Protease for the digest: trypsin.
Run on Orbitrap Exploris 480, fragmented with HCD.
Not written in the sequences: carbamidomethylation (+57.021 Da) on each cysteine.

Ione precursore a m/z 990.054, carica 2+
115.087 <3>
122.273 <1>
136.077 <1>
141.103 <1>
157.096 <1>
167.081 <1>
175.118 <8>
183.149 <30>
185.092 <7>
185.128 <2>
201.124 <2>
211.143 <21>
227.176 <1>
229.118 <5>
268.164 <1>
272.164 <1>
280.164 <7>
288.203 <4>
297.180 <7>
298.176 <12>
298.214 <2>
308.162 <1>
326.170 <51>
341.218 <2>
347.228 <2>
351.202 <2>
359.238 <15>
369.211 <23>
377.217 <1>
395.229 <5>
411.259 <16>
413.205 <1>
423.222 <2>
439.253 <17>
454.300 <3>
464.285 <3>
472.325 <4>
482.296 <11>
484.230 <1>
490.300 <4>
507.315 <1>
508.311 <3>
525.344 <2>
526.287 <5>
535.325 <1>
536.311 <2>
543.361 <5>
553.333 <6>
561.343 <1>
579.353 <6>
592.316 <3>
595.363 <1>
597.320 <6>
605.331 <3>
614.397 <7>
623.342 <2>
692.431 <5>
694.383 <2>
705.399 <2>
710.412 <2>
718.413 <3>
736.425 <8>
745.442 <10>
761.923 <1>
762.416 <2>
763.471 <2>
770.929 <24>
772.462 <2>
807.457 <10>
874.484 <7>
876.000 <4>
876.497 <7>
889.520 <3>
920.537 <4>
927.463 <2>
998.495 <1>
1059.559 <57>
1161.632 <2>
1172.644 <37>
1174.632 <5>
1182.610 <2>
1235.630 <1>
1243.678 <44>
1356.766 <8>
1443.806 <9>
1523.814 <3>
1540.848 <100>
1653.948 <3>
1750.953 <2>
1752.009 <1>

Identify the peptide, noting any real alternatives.
LDPLPSLAIANEMAAIALR
Probability: 0.99
Competing matches: -

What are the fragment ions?
175.118 y1, 288.203 y2, 359.238 y3, 472.325 y4, 543.361 y5, 614.397 y6, 745.442 y7, 874.484 y8, 1059.559 y10, 1172.644 y11, 1243.678 y12, 1356.766 y13, 1443.806 y14, 1540.848 y15, 770.929 y15^2, 1653.948 y16, 876.000 y17^2, 229.118 b2, 326.170 b3, 439.253 b4, 536.311 b5, 623.342 b6, 736.425 b7, 807.457 b8, 920.537 b9, 1523.814 y15-NH3, 761.923 y15-H2O^2, 762.416 y15-NH3^2, 308.162 b3-H2O, 605.331 b6-H2O, 718.413 b7-H2O, 201.124 a2, 298.176 a3, 411.259 a4, 508.311 a5, 157.096 internal PS-CO, 167.081 internal PS-H2O, 183.149 internal PL-CO, 185.092 internal PS, 185.128 internal LA, 211.143 internal PL, 298.214 internal LAI, 369.211 internal PSLA, 395.229 internal PLPS, 423.222 internal DPLP, 482.296 internal PSLAI, 553.333 internal PSLAIA, 579.353 internal PLPSLA, 876.497 y17^2+i

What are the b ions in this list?
b2, b3, b4, b5, b6, b7, b8 and b9.